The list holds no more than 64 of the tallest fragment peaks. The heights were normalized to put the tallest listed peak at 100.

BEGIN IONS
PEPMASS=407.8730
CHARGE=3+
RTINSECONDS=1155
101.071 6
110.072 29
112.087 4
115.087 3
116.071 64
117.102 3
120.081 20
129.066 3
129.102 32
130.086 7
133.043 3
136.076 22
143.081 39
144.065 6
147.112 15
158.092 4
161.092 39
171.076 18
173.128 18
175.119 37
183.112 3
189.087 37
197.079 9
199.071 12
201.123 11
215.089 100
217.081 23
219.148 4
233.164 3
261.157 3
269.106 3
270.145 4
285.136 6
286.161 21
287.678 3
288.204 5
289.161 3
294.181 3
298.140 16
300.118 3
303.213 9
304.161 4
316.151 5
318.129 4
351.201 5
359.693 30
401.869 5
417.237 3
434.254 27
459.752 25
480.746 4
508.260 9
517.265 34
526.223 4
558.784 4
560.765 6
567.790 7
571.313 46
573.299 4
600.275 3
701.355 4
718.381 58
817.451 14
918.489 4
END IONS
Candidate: STDTVFHMKR
Confidence in the match: 99%
Modifications: none
Molecular formula: C52H84N16O16S
Monoisotopic mass: 1220.5972 Da
Precursor error: -0.0 ppm
Intensity explained: 61%
Organism: Homo sapiens
Neutral mass: 1220.597 Da
Interpreted peaks:
718.381: y5
571.313: y4
161.092: a2
175.119: y1
189.087: b2
517.265: y8(2+)
359.693: y5(2+)
110.072: imm(H)
434.254: y3
459.752: y7(2+)
217.081: internal-TD
286.161: y4(2+)
120.081: imm(F)
173.128: internal-TV-28
171.076: b2-18
298.140: internal-DTV-18
817.451: y6
199.071: internal-TD-18
201.123: internal-TV
508.260: y8-18(2+)
303.213: y2
567.790: y9(2+)
285.136: internal-FH
316.151: internal-DTV
401.869: parent-18(3+)
158.092: y1-17
318.129: internal-TDT
701.355: y5-17
918.489: y7
112.087: imm(R-17)
558.784: y9-18(2+)
300.118: internal-TDT-18
269.106: internal-HM
183.112: internal-TV-18

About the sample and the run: The analysed material came from Homo sapiens. Digestion of the proteins employed trypsin. Dissociation method: HCD.